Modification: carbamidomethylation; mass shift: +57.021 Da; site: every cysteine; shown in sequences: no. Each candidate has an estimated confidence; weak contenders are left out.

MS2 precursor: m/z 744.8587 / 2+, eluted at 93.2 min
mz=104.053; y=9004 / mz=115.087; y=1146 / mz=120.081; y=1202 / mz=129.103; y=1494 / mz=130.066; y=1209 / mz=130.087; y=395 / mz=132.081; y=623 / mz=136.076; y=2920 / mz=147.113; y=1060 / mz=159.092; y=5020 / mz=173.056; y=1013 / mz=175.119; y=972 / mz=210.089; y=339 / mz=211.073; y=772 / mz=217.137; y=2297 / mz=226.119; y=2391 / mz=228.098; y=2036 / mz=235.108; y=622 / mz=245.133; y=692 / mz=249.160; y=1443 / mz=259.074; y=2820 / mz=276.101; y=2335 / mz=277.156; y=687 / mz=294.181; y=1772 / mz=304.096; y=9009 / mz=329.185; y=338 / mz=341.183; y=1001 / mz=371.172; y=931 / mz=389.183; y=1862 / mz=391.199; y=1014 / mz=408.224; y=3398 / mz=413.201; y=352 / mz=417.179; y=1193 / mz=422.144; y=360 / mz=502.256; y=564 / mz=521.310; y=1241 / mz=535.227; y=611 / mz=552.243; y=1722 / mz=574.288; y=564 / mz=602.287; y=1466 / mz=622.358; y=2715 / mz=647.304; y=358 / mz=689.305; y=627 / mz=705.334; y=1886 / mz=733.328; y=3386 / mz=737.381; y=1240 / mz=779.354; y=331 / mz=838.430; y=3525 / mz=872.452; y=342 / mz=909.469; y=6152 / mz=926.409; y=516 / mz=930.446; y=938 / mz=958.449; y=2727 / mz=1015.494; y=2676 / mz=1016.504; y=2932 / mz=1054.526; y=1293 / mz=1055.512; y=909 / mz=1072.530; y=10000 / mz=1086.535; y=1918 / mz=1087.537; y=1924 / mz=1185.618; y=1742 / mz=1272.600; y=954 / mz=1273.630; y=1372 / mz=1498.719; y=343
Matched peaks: 147.11 is y1 +K | 294.18 is y2 +F | 408.22 is y3 +N | 521.31 is y4 +L | 622.36 is y5 +T | 737.38 is y6 +D | 838.43 is y7 +T | 909.47 is y8 +A | 1072.53 is y9 +Y | 1185.62 is y10 +I | 173.06 is b2 +N(+0.98)G | 304.10 is b3 +M | 417.18 is b4 +I | 129.10 is y1-H2O | 130.09 is y1-NH3 | 277.16 is y2-NH3 | 391.20 is y3-NH3 | 1054.53 is y9-H2O | 1055.51 is y9-NH3 | 276.10 is a3 | 389.18 is a4 | 217.14 is MI-CO internal | 235.11 is YA internal | 245.13 is MI internal | 329.19 is TLN internal | 104.05 is M immonium | 120.08 is F immonium | 136.08 is Y immonium
Top hit: N(+0.98)GMIYATDTLNFK
Match confidence: 98%
Mods: deamidation on N1
Precursor error: +4.2 ppm
Matched intensity: 59%
Backbone bonds with an ion: 11 of 12
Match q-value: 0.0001
Residues the ladder does not order: N1-G2

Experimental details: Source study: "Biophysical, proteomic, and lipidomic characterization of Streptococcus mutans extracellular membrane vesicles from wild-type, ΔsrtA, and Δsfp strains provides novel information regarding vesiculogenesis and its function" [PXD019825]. The sample was taken from Streptococcus mutans serotype C. Protease for the digest: trypsin. Data acquired on Q Exactive HF.